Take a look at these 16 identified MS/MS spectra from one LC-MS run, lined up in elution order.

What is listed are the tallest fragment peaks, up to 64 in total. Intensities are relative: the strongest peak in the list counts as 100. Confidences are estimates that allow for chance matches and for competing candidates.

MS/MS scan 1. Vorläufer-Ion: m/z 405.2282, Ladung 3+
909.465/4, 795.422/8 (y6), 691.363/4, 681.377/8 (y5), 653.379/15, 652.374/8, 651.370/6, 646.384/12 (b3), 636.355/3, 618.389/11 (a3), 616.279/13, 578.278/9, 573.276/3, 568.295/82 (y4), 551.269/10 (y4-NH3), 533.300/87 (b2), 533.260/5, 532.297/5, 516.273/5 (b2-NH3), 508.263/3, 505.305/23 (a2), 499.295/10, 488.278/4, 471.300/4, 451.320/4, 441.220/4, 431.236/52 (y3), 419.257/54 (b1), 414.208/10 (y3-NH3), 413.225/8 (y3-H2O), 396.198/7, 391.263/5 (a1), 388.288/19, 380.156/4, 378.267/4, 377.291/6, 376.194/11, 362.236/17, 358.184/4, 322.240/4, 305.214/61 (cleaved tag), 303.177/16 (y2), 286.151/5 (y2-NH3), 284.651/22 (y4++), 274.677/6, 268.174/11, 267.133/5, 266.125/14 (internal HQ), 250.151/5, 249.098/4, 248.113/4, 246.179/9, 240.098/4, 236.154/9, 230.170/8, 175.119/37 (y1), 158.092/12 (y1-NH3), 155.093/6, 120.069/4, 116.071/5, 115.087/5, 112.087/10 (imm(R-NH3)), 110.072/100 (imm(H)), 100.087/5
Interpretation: [+304.2071]-NNIHQQR [firm, 99%]
Molecular formula: C44[13C]7H85N17[15N]2O15; Error: -1.7 ppm; Matched intensity: 71%; Measured neutral mass: 1212.663 Da

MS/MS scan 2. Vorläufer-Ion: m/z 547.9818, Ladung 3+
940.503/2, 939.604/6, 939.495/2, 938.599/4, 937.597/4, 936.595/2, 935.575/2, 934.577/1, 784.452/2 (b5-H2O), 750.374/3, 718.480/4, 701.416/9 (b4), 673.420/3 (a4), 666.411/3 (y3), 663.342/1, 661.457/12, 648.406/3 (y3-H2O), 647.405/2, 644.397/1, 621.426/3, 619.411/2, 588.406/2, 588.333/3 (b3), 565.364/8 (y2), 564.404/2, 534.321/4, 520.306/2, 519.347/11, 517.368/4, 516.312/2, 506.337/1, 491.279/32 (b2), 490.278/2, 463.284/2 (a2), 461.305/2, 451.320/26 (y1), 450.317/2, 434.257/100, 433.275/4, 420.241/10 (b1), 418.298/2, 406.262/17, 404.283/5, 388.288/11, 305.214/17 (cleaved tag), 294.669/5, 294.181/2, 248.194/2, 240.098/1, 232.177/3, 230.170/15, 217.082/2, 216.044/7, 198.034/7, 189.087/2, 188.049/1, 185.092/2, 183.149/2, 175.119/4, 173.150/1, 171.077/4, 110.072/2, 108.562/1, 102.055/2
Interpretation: [+304.2071]-DAPLTSSTNK[+304.2071] [firm, 99%]
Molecular formula: C58[13C]14H122N14[15N]4O24; Error: +0.3 ppm; Matched intensity: 29%; Measured neutral mass: 1640.924 Da

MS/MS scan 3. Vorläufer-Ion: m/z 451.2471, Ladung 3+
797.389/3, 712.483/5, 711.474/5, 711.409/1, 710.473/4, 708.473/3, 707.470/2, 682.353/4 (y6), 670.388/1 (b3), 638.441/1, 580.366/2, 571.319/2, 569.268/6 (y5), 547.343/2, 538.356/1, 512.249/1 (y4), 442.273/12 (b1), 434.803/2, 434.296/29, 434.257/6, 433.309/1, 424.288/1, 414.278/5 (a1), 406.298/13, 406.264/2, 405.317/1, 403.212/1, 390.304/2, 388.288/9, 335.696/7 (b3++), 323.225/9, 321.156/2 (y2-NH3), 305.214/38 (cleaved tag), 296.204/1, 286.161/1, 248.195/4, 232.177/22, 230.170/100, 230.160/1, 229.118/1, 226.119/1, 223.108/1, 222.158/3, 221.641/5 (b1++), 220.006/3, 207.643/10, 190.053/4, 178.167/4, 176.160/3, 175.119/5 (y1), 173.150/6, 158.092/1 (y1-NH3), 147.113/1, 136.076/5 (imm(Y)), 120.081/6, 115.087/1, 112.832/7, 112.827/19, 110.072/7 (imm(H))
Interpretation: [+304.2071]-HLDIGSSYR [firm, 99%]
Molecular formula: C53[13C]7H95N15[15N]2O18; Error: -1.6 ppm; Matched intensity: 25%; Measured neutral mass: 1350.719 Da

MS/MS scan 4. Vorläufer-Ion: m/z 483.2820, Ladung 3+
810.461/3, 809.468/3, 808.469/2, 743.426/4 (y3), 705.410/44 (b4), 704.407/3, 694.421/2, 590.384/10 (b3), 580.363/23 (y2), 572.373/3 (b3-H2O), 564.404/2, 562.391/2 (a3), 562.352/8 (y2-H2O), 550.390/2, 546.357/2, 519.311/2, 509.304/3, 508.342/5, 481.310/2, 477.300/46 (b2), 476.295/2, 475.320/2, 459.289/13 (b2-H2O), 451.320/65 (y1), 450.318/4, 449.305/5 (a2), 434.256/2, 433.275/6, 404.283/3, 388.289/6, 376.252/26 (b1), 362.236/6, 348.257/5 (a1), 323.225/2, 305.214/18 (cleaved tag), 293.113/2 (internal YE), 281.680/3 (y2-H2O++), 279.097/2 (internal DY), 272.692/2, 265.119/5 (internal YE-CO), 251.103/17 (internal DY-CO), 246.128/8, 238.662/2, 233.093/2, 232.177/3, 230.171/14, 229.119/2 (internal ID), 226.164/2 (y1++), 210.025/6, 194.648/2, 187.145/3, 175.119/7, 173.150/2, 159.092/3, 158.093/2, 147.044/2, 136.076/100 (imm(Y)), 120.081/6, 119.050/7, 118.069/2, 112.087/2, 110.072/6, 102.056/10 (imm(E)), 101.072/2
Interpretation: [+304.2071]-ATIDYEK[+304.2071] [firm, 99%]
Molecular formula: C53[13C]14H108N10[15N]4O20; Error: +1.8 ppm; Matched intensity: 74%; Measured neutral mass: 1446.824 Da

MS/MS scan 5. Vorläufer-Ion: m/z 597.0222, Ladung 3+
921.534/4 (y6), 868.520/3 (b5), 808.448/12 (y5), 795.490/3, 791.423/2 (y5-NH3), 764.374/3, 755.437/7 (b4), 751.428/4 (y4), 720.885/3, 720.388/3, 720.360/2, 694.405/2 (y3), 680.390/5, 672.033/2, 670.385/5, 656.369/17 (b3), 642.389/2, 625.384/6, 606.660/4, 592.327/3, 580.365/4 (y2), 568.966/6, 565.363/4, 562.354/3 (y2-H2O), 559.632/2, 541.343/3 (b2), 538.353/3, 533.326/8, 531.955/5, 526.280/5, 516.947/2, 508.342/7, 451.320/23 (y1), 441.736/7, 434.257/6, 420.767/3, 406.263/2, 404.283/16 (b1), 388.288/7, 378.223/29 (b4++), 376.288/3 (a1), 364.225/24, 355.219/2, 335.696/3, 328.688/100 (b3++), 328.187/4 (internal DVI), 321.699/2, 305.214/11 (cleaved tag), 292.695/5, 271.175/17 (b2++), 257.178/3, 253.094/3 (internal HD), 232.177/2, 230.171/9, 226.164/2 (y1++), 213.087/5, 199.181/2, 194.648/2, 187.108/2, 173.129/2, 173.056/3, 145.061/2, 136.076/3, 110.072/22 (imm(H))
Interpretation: [+304.2071]-VHDVIIGGNEK[+304.2071] [firm, 99%]
Molecular formula: C67[13C]14H135N17[15N]4O23; Error: +3.2 ppm; Matched intensity: 62%; Measured neutral mass: 1788.045 Da

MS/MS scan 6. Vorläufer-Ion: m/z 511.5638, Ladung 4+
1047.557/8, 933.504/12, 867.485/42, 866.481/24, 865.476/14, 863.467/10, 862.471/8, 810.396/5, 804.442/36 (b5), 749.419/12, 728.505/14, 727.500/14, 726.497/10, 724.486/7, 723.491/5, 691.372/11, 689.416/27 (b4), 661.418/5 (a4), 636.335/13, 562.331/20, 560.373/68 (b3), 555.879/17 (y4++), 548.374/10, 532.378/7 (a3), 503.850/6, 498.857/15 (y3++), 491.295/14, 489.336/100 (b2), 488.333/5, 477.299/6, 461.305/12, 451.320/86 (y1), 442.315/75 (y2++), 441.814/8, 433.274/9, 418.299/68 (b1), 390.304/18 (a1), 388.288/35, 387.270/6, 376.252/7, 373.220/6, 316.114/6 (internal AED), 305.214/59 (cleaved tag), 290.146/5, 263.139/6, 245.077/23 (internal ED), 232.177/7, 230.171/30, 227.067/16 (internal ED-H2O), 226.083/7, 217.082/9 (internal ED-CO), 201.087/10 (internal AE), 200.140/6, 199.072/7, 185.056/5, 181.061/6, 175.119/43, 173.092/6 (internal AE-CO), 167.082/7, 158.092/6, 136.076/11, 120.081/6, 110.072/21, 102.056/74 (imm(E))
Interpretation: [+304.2071]-LAAEDENIK[+304.2071]K[+304.2071] [firm, 99%]
Molecular formula: C72[13C]21H158N16[15N]6O27; Error: +3.3 ppm; Matched intensity: 58%; Measured neutral mass: 2042.226 Da

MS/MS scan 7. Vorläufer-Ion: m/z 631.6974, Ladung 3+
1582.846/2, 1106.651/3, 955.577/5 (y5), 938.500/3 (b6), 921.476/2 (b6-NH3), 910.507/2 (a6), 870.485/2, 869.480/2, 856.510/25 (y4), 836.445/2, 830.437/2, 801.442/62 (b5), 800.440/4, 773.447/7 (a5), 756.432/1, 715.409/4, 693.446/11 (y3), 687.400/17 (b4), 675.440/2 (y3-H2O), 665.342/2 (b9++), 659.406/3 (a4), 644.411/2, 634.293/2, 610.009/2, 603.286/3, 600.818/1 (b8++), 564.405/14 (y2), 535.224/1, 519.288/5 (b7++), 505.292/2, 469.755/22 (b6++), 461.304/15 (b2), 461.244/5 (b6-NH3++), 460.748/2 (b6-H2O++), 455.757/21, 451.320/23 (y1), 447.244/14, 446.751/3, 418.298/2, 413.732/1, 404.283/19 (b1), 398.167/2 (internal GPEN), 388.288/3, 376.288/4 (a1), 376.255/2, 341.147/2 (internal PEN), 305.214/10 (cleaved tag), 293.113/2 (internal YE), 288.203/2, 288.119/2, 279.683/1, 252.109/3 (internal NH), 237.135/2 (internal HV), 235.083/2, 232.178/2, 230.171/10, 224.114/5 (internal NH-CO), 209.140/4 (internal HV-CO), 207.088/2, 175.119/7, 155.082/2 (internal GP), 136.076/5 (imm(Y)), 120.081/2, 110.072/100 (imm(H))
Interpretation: [+304.2071]-VGPENHVYELK[+304.2071] [firm, 99%]
Molecular formula: C74[13C]14H139N17[15N]4O24; Error: +2.7 ppm; Matched intensity: 78%; Measured neutral mass: 1892.070 Da

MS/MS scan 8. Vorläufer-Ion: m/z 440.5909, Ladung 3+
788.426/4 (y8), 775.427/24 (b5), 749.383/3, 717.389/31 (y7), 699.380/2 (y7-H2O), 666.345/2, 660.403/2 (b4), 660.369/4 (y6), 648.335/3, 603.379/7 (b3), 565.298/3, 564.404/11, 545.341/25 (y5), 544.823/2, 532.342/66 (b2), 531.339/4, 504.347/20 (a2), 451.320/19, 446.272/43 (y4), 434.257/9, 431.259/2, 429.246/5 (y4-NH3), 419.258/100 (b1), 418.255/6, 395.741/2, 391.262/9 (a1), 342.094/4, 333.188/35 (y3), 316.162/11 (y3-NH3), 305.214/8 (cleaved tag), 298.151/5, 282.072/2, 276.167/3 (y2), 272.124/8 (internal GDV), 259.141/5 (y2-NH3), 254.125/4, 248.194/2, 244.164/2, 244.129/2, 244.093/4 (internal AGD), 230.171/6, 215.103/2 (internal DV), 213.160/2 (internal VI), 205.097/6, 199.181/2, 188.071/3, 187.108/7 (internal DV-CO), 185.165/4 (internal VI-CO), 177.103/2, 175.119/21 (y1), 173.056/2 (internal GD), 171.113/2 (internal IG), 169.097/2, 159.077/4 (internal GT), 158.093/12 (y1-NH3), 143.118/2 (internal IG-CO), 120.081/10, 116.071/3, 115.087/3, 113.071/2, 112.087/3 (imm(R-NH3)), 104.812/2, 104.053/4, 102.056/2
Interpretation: [+304.2071]-NLAGDVIGTR [firm, 99%]
Molecular formula: C50[13C]7H99N15[15N]2O18; Error: -1.6 ppm; Matched intensity: 78%; Measured neutral mass: 1318.751 Da

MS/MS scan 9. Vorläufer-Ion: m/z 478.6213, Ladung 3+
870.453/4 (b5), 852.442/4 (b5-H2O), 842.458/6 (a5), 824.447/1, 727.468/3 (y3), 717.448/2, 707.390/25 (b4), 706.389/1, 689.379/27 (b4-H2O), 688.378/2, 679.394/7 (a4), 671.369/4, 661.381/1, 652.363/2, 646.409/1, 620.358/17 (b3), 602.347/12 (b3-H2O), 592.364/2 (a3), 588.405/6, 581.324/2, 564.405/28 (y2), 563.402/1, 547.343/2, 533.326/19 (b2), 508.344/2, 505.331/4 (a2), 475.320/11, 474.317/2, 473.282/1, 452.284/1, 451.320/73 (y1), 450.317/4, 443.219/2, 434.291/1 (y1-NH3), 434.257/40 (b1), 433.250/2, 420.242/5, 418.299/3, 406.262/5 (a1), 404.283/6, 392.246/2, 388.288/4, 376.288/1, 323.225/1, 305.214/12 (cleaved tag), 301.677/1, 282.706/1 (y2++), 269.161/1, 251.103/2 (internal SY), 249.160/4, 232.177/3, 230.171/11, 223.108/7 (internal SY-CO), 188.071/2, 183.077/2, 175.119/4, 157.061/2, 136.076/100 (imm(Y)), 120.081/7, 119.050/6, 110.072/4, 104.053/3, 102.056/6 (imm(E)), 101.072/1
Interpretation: [+304.2071]-EVSSYLK[+304.2071] [firm, 98%]
Molecular formula: C53[13C]14H110N10[15N]4O19; Error: -0.1 ppm; Matched intensity: 77%; Measured neutral mass: 1432.842 Da

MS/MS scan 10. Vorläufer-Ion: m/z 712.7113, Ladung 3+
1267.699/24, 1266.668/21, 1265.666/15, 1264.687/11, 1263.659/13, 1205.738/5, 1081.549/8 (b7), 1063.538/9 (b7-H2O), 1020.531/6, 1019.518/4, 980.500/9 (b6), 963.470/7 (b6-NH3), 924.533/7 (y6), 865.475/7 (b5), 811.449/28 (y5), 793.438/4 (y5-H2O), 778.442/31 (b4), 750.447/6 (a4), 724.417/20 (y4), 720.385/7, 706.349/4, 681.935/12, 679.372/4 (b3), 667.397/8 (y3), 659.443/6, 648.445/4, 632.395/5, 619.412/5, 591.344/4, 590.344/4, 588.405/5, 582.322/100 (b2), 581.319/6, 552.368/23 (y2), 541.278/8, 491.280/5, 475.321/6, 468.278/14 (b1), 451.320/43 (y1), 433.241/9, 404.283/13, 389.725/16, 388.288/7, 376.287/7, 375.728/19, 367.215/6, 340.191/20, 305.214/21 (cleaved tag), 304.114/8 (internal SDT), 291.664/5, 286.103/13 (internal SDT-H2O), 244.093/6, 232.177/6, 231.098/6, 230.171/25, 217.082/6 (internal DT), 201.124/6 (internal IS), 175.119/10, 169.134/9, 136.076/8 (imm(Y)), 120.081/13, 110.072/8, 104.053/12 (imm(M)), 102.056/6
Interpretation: [+304.2071]-YNPVSDTMISGDTK[+304.2071] [firm, 99%]
Molecular formula: C80[13C]14H152N18[15N]4O31S; Error: +2.6 ppm; Matched intensity: 52%; Measured neutral mass: 2135.112 Da

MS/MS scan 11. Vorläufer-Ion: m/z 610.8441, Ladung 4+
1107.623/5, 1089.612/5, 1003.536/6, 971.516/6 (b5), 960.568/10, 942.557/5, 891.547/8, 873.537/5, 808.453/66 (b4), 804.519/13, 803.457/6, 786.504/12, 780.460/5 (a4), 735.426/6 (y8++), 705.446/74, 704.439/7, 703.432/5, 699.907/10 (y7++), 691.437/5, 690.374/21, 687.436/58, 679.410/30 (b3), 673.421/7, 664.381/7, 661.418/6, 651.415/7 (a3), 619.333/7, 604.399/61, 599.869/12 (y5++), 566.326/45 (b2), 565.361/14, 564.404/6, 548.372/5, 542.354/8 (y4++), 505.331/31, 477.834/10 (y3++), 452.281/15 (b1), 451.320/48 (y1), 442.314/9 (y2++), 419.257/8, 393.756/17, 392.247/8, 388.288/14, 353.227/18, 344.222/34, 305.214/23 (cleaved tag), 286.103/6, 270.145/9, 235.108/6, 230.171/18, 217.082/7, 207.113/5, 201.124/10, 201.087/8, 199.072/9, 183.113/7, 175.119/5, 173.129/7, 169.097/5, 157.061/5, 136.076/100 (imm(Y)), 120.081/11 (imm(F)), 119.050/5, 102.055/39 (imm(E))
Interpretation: [+304.2071]-FNLEYAAEDEAK[+304.2071]K[+304.2071] [firm, 99%]
Molecular formula: C92[13C]21H177N19[15N]6O33; Error: +0.2 ppm; Matched intensity: 43%; Measured neutral mass: 2439.347 Da

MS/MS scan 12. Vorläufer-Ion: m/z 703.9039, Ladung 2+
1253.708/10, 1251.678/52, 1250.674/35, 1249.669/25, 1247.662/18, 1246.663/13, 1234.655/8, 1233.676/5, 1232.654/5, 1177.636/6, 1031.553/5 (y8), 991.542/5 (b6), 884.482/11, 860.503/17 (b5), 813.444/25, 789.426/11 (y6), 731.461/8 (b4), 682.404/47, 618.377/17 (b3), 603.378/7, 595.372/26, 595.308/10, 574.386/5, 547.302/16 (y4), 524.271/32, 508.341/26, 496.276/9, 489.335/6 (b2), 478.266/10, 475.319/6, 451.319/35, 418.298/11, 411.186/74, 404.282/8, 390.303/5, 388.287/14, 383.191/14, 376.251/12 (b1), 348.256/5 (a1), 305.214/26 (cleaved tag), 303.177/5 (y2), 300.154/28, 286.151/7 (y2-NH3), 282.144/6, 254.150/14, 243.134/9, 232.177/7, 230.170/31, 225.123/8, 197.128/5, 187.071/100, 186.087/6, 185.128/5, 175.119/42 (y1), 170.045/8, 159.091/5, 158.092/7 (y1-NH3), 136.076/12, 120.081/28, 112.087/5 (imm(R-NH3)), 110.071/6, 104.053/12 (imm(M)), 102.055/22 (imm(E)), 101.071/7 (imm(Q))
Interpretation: [+304.2071]-ALEIEMLQR [firm, 99%]
Molecular formula: C55[13C]7H108N14[15N]2O18S; Error: +0.6 ppm; Matched intensity: 22%; Measured neutral mass: 1405.793 Da

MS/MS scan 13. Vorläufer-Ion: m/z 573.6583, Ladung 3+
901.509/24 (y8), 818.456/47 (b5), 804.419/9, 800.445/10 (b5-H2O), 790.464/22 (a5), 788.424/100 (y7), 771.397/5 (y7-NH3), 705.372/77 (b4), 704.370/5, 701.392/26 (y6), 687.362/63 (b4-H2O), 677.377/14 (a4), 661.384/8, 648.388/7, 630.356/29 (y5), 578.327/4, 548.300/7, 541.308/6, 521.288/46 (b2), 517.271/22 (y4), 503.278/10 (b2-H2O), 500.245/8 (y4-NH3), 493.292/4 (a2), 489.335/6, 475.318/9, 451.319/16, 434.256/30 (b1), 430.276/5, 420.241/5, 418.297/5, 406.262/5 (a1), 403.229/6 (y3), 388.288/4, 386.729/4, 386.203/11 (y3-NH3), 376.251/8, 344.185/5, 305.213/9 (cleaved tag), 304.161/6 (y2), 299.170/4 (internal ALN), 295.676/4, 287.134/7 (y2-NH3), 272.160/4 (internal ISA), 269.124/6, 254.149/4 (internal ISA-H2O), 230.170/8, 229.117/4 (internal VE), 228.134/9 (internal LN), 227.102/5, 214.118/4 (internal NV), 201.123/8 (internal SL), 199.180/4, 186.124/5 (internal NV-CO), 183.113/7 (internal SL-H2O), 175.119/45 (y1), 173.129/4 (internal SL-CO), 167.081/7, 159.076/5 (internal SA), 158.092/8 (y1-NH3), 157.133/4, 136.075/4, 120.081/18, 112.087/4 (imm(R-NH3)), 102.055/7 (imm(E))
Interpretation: [+304.2071]-ESPSLISALNVER [firm, 99%]
Molecular formula: C68[13C]7H128N18[15N]2O25; Error: -0.3 ppm; Matched intensity: 80%; Measured neutral mass: 1717.953 Da

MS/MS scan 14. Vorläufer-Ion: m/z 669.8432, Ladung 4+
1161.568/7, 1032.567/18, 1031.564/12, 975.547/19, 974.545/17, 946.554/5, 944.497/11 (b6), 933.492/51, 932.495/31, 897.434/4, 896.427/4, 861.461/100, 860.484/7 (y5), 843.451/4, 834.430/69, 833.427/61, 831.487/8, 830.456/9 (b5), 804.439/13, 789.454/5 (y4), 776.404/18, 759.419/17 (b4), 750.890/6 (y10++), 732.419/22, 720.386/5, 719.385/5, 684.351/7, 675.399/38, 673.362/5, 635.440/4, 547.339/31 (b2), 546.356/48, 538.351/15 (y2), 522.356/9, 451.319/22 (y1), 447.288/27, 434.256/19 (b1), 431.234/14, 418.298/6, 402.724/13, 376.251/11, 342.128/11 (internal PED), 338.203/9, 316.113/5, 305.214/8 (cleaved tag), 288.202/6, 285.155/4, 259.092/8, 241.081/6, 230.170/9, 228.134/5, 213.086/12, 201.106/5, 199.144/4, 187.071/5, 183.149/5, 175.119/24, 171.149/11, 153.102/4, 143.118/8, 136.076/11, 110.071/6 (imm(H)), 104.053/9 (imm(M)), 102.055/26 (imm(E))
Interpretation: [+304.2071]-ELPDANMTPEDLWANHSK[+304.2071] [firm, 99%]
Molecular formula: C105[13C]14H184N26[15N]4O37S; Error: -2.7 ppm; Matched intensity: 20%; Measured neutral mass: 2675.344 Da

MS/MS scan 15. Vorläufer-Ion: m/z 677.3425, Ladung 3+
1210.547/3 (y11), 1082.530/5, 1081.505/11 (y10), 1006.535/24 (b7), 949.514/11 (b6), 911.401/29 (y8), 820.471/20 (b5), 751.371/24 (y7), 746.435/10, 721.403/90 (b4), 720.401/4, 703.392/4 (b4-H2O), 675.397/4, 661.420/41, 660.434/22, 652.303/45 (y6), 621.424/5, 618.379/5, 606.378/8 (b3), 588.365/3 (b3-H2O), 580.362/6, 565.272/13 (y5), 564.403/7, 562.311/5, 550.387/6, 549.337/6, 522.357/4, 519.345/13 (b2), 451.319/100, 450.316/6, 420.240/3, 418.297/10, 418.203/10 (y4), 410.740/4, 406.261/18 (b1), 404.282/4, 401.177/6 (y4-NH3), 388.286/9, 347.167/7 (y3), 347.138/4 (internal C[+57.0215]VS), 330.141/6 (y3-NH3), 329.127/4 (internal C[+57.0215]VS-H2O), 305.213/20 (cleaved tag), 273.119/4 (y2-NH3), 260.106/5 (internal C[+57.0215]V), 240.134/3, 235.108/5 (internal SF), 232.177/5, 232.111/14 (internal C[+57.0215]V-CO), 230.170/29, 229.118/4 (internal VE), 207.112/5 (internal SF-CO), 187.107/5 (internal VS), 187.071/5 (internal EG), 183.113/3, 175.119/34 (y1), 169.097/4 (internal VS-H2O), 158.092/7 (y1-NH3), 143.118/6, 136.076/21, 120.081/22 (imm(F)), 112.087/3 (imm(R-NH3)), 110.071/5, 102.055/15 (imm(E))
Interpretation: [+304.2071]-TLSDVEGLC[+57.0215]VSFAGDR [firm, 99%]
Molecular formula: C80[13C]7H141N21[15N]2O30S; Error: -2.7 ppm; Matched intensity: 60%; Measured neutral mass: 2029.006 Da

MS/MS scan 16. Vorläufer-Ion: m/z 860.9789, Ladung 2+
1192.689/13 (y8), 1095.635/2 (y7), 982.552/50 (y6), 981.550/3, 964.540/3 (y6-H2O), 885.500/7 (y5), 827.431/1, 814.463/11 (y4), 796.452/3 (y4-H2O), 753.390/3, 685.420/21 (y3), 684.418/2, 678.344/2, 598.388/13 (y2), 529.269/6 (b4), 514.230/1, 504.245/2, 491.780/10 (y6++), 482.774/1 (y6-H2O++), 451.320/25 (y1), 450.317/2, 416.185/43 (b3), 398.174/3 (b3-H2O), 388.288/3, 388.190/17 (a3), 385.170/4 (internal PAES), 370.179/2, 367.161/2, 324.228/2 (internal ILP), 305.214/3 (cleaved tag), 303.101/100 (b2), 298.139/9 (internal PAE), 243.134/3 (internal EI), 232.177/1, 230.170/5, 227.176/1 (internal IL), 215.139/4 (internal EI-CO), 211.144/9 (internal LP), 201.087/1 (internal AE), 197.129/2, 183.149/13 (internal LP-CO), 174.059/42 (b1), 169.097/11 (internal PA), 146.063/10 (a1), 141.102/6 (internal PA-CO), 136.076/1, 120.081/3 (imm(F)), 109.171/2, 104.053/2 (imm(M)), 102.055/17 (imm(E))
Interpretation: [+42.0106]-MEILPIPAESFK[+304.2071] [firm, 99%]
Molecular formula: C74[13C]7H130N14[15N]2O22S; Error: -0.5 ppm; Matched intensity: 93%; Measured neutral mass: 1719.943 Da

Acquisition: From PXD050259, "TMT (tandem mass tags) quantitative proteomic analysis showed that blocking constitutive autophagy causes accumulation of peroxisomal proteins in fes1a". The specimen is from Arabidopsis thaliana. Experimental condition: material: seedlings; medium: MS solid medium. Protein cleavage by trypsin. These are HCD spectra acquired on Q Exactive HF.